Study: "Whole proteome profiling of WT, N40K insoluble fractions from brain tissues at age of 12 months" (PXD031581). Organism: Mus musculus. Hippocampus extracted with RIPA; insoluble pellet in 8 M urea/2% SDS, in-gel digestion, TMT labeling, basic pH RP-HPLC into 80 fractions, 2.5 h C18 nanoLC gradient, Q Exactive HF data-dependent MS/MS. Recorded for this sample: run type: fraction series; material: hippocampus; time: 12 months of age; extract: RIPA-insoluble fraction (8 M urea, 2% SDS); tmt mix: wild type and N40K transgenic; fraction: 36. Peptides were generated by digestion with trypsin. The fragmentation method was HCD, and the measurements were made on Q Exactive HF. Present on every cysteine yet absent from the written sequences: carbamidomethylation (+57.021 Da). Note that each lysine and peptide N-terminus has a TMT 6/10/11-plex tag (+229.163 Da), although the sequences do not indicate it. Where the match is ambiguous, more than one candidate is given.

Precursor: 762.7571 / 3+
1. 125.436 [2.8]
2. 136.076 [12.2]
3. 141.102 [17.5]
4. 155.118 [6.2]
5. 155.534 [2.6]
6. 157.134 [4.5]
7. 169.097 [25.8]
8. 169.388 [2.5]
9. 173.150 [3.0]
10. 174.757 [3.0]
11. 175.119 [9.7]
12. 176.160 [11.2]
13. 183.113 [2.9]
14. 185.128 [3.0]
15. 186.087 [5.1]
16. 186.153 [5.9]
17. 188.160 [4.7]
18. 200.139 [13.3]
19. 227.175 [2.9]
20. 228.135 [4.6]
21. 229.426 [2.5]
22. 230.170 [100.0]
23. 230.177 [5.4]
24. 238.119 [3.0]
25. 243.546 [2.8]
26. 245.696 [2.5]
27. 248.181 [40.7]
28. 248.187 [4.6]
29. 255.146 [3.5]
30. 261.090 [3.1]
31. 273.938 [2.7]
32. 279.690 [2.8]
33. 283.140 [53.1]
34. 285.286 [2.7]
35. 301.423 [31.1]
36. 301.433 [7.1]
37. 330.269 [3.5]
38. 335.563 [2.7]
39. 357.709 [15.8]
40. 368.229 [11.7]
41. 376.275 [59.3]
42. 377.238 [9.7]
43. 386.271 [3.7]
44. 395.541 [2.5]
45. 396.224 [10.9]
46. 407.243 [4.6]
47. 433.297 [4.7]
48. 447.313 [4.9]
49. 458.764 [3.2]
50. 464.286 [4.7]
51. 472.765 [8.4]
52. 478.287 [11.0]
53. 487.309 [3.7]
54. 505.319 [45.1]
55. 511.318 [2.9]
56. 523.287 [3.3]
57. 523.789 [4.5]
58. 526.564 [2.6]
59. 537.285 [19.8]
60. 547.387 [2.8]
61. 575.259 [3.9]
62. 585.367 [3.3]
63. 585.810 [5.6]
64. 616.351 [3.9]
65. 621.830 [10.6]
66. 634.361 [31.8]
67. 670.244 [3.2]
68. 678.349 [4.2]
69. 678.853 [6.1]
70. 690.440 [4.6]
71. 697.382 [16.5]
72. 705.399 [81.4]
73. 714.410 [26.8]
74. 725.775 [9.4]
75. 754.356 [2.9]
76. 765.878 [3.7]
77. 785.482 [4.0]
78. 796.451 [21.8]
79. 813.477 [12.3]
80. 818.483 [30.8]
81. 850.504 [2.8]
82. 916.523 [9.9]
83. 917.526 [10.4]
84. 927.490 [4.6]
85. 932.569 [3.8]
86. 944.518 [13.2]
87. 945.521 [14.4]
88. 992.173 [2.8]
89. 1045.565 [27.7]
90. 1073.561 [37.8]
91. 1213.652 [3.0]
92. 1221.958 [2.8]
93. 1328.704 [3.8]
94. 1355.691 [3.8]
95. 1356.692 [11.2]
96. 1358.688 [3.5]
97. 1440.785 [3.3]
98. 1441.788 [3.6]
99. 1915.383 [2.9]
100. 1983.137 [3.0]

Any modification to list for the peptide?
No, nothing to report.

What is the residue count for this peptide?
17 residues long.

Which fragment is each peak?
230.170: cleaved tag | 705.399: y4 | 376.275: y1 | 283.140: int. PAN | 505.319: y2 | 1073.561: b8 | 634.361: y3 | 818.483: y5 | 1045.565: a8 | 714.410: b5 | 169.097: int. PA | 796.451: b6-17 | 537.285: b8^2 | 141.102: int. PA-28 | 697.382: b5-17 | 357.709: b5^2 | 945.521: b7+i | 200.139: int. NL-28 | 944.518: b7 | 813.477: b6 | 396.224: int. PANL | 917.526: a7+i | 916.523: a7 | 472.765: b7^2 | 678.853: b11^2+i | 585.810: b9^2 | 186.087: int. AN | 927.490: b7-17 | 407.243: b6^2 | 228.135: int. NL | 157.134: int. LA-28 | 678.349: b11^2 | 785.482: a6 | 616.351: y3-18 | 1355.691: b11 | 487.309: y2-18 | 386.271: b1 | 585.367: b4 | 261.090: int. ME | 185.128: int. LA | 511.318: b3-17 | 227.175: int. LL

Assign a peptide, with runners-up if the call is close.
RAAGEVMEPANLLAEEK (0.99)

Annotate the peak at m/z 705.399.
m/z 705.399 is y4: the last 4 residues (AEEK), charge 1+.

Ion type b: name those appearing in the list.
b1, b4, b5, b6, b7, b8, b9 and b11.